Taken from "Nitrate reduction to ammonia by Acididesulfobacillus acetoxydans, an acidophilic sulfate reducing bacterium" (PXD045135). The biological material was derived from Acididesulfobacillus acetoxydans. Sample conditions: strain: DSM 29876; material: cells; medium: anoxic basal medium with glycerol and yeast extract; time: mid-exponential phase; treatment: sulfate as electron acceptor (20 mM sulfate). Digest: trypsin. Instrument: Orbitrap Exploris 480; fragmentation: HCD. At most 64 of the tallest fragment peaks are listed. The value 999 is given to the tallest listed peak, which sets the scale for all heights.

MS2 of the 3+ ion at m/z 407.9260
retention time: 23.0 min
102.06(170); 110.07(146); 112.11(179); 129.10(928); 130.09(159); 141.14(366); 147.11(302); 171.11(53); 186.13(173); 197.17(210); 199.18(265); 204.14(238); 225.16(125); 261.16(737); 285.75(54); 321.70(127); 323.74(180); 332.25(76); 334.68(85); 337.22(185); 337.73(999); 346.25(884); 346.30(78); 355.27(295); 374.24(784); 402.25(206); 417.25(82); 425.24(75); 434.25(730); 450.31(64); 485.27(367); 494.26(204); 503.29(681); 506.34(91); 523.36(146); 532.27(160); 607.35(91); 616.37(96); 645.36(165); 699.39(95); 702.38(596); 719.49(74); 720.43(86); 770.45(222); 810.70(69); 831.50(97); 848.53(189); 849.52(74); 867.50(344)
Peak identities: y1-H2O (129.10); y4 (374.24); y3 (261.16); y9++ (434.25); y5 (503.29); y5-H2O (485.27); y9 (867.50); y1 (147.11); b3 (355.27); y2 (204.14); y8 (770.45); precursor-NH3+++ (402.25); internal PAT[Dehydrated]LE (494.26); b8 (848.53); y2-H2O (186.13); immonium E (102.06); y1-NH3 (130.09); b5 (523.36); b2-NH3 (225.16); b8-NH3 (831.50); y6 (616.37); b5-NH3 (506.34); internal PAT[Dehydrated]LEL (607.35); y9-H2O++ (425.24); b7 (719.49); internal LG (171.11)
Ranking: {"KLIPAT[Dehydrated]LELGGK": "90%"}
Theoretical neutral mass: 1220.7493 Da
Precursor mass error: +5.6 ppm
Bond coverage: 9 of 11
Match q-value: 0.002
Measured neutral mass: 1220.756 Da
Order taken from the database: K1-I3